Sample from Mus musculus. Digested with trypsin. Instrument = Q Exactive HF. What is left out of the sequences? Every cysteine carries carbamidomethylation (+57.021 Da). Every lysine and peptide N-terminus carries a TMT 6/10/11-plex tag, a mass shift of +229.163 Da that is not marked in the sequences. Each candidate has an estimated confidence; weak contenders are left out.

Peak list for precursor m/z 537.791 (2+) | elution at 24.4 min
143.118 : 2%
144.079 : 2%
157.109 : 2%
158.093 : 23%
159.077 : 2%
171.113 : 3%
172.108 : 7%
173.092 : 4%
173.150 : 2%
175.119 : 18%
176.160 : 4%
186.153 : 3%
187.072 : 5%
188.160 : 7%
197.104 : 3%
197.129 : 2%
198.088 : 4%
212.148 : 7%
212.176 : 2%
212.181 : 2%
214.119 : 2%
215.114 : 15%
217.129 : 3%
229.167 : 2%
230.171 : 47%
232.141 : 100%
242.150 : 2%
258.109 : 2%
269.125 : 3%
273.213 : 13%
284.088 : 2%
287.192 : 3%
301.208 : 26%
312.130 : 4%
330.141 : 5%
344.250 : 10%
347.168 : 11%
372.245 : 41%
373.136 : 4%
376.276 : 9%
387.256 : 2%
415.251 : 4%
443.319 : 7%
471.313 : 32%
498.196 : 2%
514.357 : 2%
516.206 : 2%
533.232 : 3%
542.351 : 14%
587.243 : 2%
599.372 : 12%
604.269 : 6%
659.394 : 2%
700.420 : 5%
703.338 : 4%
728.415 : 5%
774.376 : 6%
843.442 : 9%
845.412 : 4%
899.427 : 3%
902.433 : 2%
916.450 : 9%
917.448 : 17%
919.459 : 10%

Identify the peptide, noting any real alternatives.
AAVAGEDGR
Confidence in the match: confident, 99%

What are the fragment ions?
- 175.119: y1
- 232.141: y2
- 347.168: y3
- 533.232: y5
- 604.269: y6
- 703.338: y7
- 774.376: y8
- 301.208: b1
- 372.245: b2
- 471.313: b3
- 542.351: b4
- 599.372: b5
- 728.415: b6
- 843.442: b7
- 157.109: y1-H2O
- 158.093: y1-NH3
- 215.114: y2-NH3
- 330.141: y3-NH3
- 516.206: y5-NH3
- 587.243: y6-NH3
- 273.213: a1
- 344.250: a2
- 443.319: a3
- 514.357: a4
- 700.420: a6
- 143.118: int AV-CO
- 159.077: int GE-CO
- 171.113: int AV
- 187.072: int GE
- 242.150: int AVA
- 258.109: int AGE
- 373.136: int AGED
- 230.171: intact tag